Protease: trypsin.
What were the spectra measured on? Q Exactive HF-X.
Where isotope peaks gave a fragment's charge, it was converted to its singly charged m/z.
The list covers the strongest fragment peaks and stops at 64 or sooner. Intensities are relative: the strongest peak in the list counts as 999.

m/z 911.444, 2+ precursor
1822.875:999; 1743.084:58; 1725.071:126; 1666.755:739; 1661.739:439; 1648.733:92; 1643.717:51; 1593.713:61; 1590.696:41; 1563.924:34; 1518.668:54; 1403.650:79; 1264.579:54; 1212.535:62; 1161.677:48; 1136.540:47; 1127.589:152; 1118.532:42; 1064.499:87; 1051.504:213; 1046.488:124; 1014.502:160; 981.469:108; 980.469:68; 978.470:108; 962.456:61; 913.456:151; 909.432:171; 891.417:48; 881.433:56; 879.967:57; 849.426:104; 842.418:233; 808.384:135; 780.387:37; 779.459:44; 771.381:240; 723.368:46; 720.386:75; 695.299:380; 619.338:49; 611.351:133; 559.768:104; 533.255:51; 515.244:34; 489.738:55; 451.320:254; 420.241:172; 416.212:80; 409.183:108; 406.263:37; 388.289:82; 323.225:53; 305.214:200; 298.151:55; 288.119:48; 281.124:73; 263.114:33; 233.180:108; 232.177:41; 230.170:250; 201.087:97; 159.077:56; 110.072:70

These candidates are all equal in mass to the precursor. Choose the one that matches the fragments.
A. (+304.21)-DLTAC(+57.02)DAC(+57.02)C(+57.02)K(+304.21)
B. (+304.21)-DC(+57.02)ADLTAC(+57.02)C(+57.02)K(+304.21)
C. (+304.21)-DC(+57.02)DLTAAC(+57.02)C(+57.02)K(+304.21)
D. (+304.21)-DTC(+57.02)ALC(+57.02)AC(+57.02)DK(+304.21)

Answer C: (+304.21)-DC(+57.02)DLTAAC(+57.02)C(+57.02)K(+304.21). Count the b and y ions that match: 7 for A, 7 for B, 13 for C and 2 for D.

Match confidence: 0.99
Assigned peaks: intact tag 305.214, b1 420.241, y1 451.320, y2 611.351, b3 695.299, y3 771.381, a4 780.387, b4 808.384, y4 842.418, a5 881.433, b5-H2O 891.417, b5 909.432, y5 913.456, b6-H2O 962.456, b6 980.469, y6 1014.502, b7 1051.504, y7 1127.589